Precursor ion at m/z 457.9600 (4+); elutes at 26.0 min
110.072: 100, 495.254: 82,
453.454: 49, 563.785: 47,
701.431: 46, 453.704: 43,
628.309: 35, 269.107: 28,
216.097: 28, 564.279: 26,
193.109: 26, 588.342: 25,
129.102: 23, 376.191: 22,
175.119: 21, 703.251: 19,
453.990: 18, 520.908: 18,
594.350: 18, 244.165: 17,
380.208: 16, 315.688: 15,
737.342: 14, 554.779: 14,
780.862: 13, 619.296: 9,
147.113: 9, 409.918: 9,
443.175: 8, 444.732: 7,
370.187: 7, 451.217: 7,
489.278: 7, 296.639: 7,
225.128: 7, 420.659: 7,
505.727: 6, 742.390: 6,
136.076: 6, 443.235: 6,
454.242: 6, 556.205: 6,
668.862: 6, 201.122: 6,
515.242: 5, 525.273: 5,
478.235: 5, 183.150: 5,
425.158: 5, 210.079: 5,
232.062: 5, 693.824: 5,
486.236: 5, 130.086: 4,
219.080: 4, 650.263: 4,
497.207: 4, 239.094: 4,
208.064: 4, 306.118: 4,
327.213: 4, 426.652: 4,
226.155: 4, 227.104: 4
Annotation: y1 +R at 175.12; y5++ at 315.69; y6++ +E at 380.21; y7++ +E at 444.73; y8++ +T at 495.25; y9++ +H at 563.79; y9+++ at 376.19; y10++ +E at 628.31; y11++ +M at 693.82; y12++ +S at 737.34; y13++ +S at 780.86; y13+++ at 520.91; b2 +HM at 269.11; b4 +SS at 443.18; b6 +ME at 703.25; b7++ +H at 420.66; y3-NH3 at 443.24; y6-NH3 at 742.39; y9-H2O++ at 554.78; y10-H2O++ at 619.30; b4-H2O at 425.16; b5-H2O at 556.21; parent-H2O++++ at 453.45; parent-NH3++++ at 453.70; int(MS) at 219.08; int(GLR) at 327.21; H immonium at 110.07
Leading candidate: HMSSMEHTEEGLRER (probable, 90%)
Formula: C72H117N25O27S2; Precursor mass error: +6.4 ppm; Intensity explained: 61%; Bonds covered: 10 of 14; From protein: BCAS3 microtubule associated cell migration factor (BCAS3, Q9H6U6); Protein's organism: Homo sapiens; Measured neutral mass: 1827.811 Da; Order not shown by the fragments: H1-M2, G11-E14

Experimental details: The biological material was derived from Homo sapiens. Enzyme: trypsin. The fragmentation method was HCD.